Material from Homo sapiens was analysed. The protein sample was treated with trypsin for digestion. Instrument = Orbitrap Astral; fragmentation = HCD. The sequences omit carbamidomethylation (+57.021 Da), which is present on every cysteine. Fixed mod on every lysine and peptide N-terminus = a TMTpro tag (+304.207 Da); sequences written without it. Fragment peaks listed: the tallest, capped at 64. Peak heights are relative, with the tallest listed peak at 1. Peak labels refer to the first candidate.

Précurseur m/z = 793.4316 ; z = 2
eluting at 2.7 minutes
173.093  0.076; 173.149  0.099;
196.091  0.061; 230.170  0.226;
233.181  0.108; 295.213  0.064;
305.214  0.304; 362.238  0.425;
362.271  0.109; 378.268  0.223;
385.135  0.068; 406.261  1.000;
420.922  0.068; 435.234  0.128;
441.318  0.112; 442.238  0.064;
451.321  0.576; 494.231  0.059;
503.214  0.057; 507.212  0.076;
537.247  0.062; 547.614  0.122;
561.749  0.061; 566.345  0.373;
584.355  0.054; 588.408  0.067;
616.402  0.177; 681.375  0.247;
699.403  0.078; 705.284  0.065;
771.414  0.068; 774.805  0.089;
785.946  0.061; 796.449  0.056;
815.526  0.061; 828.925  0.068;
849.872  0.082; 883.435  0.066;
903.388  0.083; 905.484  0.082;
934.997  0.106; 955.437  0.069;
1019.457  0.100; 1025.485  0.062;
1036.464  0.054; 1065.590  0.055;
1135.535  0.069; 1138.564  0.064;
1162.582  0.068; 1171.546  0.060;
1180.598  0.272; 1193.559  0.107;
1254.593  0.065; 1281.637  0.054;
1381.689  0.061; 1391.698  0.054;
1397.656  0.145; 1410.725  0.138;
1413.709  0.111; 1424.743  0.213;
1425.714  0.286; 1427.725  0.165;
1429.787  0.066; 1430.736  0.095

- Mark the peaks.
  y_1 451.32
y_2 566.35
y_3 681.38
y_5 883.44
y_8 1180.60
b_1 406.26
b_3 616.40
b_6 905.48
b_8 1135.54
y_8-H2O 1162.58
a_1 378.27
a_3 588.41
intact tag 305.21

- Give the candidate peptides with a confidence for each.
  TPISSDDDK
Reliability: 0.99
Next best: none

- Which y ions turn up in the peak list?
  y1, y2, y3, y5 and y8.

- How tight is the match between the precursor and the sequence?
  The error is -0.4 ppm relative to the theoretical m/z of 793.4319.

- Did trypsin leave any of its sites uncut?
  The peptide contains none.

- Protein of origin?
  NADH-cytochrome b5 reductase 3 (CYB5R3, P00387), residues 95 to 103.